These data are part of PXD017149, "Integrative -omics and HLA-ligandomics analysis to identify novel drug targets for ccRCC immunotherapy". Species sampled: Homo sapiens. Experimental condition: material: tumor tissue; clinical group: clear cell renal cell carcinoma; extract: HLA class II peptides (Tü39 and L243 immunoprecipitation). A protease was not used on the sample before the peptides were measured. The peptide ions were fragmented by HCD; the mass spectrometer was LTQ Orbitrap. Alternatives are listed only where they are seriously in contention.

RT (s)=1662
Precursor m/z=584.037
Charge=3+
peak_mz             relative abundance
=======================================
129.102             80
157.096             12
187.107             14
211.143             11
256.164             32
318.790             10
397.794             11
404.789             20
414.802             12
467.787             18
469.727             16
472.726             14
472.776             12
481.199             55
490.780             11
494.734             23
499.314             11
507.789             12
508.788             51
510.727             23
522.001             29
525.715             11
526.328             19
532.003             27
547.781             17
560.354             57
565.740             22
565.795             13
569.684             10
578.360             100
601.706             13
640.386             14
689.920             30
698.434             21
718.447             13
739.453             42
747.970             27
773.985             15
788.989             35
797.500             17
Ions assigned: {"187.107": "y2", "698.434": "y12^2", "747.970": "y13^2", "797.500": "y14^2", "532.003": "y14^3", "157.096": "b2", "256.164": "b3", "718.447": "b13^2", "640.386": "y11-NH3^2", "689.920": "y12-NH3^2", "739.453": "y13-NH3^2", "788.989": "y14-NH3^2", "773.985": "b14-NH3^2", "129.102": "a2", "578.360": "parent-NH3^3"}
Possible identities:
1) GVVVVIKRRSGQRKPA (strong)
Modifications: none
Molecular formula: C76H140N28O19
Calculated mass: 1749.0850 Da
Matched intensity: 49%
Bond coverage: 5 of 15
Protein: Large ribosomal subunit protein eL28 (RPL28, P46779)
Location: 59-74
Taxon: Homo sapiens
Neutral mass: 1749.089 Da
Residues whose order the peaks leave open: G1-V2, V5-R13, P15-A16